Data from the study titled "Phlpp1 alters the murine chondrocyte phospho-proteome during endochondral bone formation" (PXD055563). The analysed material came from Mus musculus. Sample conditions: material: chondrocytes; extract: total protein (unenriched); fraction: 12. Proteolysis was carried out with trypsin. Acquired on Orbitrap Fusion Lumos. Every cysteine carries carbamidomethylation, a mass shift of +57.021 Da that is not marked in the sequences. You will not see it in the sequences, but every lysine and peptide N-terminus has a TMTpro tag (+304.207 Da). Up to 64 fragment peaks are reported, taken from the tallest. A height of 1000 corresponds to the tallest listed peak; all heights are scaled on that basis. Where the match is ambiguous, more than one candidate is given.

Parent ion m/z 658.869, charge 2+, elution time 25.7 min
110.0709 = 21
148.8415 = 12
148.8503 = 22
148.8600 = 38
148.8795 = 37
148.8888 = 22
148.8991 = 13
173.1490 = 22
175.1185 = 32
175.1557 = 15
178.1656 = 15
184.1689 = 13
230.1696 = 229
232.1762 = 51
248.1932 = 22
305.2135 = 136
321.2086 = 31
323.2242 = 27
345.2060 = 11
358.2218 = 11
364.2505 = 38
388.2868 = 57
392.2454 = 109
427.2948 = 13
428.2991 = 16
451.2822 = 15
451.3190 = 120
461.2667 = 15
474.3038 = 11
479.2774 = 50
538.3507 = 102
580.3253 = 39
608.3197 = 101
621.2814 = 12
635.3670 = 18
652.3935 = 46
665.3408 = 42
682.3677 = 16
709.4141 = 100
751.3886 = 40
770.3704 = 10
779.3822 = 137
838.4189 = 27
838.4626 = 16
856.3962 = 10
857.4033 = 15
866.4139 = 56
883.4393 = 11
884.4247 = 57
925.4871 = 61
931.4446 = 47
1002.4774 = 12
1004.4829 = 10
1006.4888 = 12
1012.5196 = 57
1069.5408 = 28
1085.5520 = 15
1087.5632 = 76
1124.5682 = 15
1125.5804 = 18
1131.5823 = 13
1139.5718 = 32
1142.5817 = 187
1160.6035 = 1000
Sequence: SSEGNSK - firm, 99%
Theoretical neutral mass: 1315.7229 Da
Explained intensity: 35%
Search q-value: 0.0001
Order not shown by the fragments: none
Peak identities: {"451.3190": "y1", "538.3507": "y2", "652.3935": "y3", "709.4141": "y4", "838.4626": "y5", "925.4871": "y6", "392.2454": "b1", "479.2774": "b2", "608.3197": "b3", "665.3408": "b4", "779.3822": "b5", "866.4139": "b6", "635.3670": "y3-NH3", "461.2667": "b2-H2O", "364.2505": "a1", "451.2822": "a2", "580.3253": "a3", "751.3886": "a5", "838.4189": "a6", "305.2135": "whole tag"}